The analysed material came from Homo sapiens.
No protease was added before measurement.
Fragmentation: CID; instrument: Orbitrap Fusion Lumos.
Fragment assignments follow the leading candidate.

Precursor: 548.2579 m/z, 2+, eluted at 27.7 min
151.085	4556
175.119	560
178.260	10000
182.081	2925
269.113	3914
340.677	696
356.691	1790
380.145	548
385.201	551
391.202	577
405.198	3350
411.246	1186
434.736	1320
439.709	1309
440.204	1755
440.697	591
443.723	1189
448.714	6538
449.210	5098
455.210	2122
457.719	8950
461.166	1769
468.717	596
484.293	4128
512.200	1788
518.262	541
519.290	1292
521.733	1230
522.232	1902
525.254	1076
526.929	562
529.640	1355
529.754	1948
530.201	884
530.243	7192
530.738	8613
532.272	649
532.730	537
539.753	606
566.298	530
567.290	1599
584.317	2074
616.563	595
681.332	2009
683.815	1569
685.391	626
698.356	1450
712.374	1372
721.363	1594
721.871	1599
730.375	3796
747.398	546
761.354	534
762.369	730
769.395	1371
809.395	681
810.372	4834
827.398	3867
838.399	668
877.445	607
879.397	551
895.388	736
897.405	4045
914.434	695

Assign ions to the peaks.
182.081 (y1 +Y), 269.113 (y2 +S), 512.200 (y4 +NE), 838.399 (y7 +RGI), 584.317 (b5), 698.356 (b6 +N), 827.398 (b7 +E), 914.434 (b8 +S), 457.719 (b8^2), 380.145 (y3-H2O), 566.298 (b5-H2O), 567.290 (b5-NH3), 681.332 (b6-NH3), 340.677 (b6-H2O^2), 809.395 (b7-H2O), 810.372 (b7-NH3), 405.198 (b7-H2O^2), 897.405 (b8-NH3), 448.714 (b8-H2O^2), 449.210 (b8-NH3^2)

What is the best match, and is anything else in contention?
QERGINESY, probability 99%

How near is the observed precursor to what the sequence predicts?
The m/z should be 548.2569 in theory, so the error is +1.8 ppm.

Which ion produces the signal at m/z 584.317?
The signal at m/z 584.317 corresponds to b5, namely the first 5 residues (QERGI), charge 1+.

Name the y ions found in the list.
y1, y2, y4 and y7.

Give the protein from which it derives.
Palmitoyl-protein thioesterase 1 (PPT1, P50897), residues 207 to 215.